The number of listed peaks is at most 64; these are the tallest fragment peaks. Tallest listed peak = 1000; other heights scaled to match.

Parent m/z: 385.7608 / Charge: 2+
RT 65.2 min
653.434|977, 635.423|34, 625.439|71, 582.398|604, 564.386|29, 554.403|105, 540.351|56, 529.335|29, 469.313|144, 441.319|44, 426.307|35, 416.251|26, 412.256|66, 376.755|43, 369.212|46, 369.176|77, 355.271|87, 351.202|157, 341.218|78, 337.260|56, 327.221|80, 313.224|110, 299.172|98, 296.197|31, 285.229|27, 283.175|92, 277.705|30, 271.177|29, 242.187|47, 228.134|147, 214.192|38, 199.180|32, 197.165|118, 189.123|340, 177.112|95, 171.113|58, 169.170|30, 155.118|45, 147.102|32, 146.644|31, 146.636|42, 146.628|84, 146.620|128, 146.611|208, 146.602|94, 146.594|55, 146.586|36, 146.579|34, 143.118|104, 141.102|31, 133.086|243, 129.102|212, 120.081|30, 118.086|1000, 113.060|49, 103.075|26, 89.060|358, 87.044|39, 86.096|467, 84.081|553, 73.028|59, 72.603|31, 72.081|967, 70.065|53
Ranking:
1. KLLGGLAV [0.98]
Mods: none
Theoretical neutral mass: 769.5062 Da
Error: +1.1 ppm
Observed mass: 769.507 Da
Annotated peaks: Imm-V (72.081); Imm-K-17 (84.081); Imm-L/I (86.096); y1 (118.086); y2-18 (171.113); y2 (189.123); a2 (214.192); int(LGG) (228.134); b2 (242.187); int(GGLA) (299.172); b7^2 (327.221); b3-18 (337.260); y4-18 (341.218); b3 (355.271); precursor-18^2 (376.755); y5 (416.251); a5 (441.319); b5 (469.313); y6 (529.335); a6 (554.403); b6-18 (564.386); b6 (582.398); a7 (625.439); b7-18 (635.423); b7 (653.434)

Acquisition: Material from Homo sapiens was analysed. Recorded for this sample: run type: fraction series; strain: SK-N-MC expressing HLA-A*02:01; material: cells; health: Ewing sarcoma; treatment: interferon gamma; dose: 100 IU/mL; time: 24 h; extract: HLA class I peptides (bb7.2 immunoprecipitation); fraction: 3. Data were acquired on peptides that had not been treated with a protease. These are HCD spectra acquired on Orbitrap Fusion.